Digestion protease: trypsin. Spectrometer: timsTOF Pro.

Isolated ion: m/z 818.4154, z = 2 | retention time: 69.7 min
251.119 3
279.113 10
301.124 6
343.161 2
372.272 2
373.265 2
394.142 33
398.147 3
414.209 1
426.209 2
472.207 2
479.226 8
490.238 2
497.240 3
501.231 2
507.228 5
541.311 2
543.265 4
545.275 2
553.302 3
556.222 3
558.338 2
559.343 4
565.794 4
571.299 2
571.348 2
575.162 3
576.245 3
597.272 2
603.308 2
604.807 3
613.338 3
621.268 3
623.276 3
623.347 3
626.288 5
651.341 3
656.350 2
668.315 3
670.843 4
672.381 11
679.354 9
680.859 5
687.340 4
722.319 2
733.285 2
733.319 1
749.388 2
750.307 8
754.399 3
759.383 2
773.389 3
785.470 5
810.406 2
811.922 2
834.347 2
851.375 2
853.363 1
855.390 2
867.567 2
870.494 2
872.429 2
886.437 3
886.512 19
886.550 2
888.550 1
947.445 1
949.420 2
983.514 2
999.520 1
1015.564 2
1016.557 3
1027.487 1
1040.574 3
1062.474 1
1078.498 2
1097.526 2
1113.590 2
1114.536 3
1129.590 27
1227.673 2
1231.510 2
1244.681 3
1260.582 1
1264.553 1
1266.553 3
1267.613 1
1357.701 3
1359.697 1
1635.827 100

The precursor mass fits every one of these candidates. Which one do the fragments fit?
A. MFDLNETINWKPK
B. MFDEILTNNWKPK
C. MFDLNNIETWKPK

A, that is, MFDLNETINWKPK. b and y ions with a match: 16 for A, 8 for B and 11 for C.

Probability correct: 0.99
Fragment assignments:
ion	m/z
y4	558.338
y5	672.381
y6	785.470
y7	886.512
y8	1015.564
y9	1129.590
y11	1357.701
y11++	679.354
b2	279.113
b3	394.142
b4	507.228
b5	621.268
b6	750.307
b7	851.375
b9	1078.498
b10	1264.553
y4-NH3	541.311
y10-NH3++	613.338
y11-NH3++	670.843
b6-NH3	733.285
b7-NH3	834.347
a2	251.119
a6	722.319
DLN internal	343.161